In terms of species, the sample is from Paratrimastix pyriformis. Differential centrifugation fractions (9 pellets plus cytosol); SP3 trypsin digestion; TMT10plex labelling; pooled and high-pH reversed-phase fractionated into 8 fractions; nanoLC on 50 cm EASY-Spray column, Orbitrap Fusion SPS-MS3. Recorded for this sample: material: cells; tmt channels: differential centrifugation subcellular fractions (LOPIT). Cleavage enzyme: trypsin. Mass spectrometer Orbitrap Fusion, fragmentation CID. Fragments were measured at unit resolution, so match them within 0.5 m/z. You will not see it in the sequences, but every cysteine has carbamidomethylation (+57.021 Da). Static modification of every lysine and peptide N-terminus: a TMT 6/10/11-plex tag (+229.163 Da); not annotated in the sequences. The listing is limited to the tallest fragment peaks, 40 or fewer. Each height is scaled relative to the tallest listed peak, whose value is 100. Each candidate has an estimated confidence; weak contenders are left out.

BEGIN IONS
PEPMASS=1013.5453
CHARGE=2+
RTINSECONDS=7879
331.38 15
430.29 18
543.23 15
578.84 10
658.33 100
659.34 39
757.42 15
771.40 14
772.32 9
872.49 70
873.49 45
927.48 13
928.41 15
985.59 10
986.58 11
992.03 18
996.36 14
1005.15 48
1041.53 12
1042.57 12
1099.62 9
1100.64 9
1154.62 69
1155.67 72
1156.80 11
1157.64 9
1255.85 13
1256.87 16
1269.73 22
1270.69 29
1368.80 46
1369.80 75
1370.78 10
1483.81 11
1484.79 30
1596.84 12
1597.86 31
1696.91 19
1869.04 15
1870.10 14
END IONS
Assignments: y6+ = 771.40; y8+ +GV = 927.48; y9+ +N = 1041.53; y10+ +L = 1154.62; y11+ +D = 1269.73; y12+ +V = 1368.80; y13+ +D = 1483.81; y14+ +L = 1596.84; b1+ +T = 331.38; b2+ +V = 430.29; b3+ +L = 543.23; b4+ +D = 658.33; b5+ +V = 757.42; b6+ +D = 872.49; b7+ +L = 985.59; b8+ +N = 1099.62; b10+ +GV = 1255.85; b4+ 13C = 659.34; y6+ 13C = 772.32; b6+ 13C = 873.49
Likeliest peptide: TVLDVDLNGVYSAQFR
Confidence in the match: 0.99
Alternatives: none
Modified residues: only the fixed ones
Elemental formula: C88[13C]4H145N22[15N]O28
Explained intensity: 54%
Bonds covered: 9 of 15
Protein: Dolichyl-diphosphooligosaccharide--protein glycosyltransferase 48 kDa subunit (PAPYR_4005, A0ABQ8UM99)
Location: 323-338
Observed mass: 2025.076 Da
Residues the ladder does not order: G9-V10, Y11-R16